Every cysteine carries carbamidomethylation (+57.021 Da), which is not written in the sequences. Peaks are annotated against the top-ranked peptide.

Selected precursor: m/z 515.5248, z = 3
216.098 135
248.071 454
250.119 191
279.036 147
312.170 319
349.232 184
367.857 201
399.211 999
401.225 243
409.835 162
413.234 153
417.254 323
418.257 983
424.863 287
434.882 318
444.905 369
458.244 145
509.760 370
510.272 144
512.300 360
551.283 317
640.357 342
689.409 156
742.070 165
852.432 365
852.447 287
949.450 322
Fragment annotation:
399.211	y3 +SHR
512.300	y4 +I
640.357	y5 +Q
852.432	y7 +PD
248.071	b2 +SC
312.170	y5-NH3²⁺
509.760	y9-H3PO4²⁺
Candidate: SCT(+79.97)PS(+79.97)PDQISHR, 95%; S(+79.97)CTPS(+79.97)PDQISHR, 5%
Localization is not certain.
Modified residues: phosphorylation on T3 and phosphorylation on S5; Chemical formula: C55H91N19O27P2S; Backbone bonds with an ion: 5 of 11; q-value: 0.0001; From protein: Zinc finger CCCH-type antiviral protein 1 (ZC3HAV1, Q7Z2W4); Taxon: Homo sapiens; Order not shown by the fragments: S1-C2, T3-S5, P6-D7, S10-R12

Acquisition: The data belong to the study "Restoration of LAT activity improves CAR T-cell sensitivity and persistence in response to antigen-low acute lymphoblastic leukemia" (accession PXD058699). Derived from Homo sapiens. Protease for the digest: trypsin. Tandem mass spectra were obtained on Q Exactive HF-X. Multiply charged fragments may be listed at their singly charged m/z, since the data were charge-deconvoluted.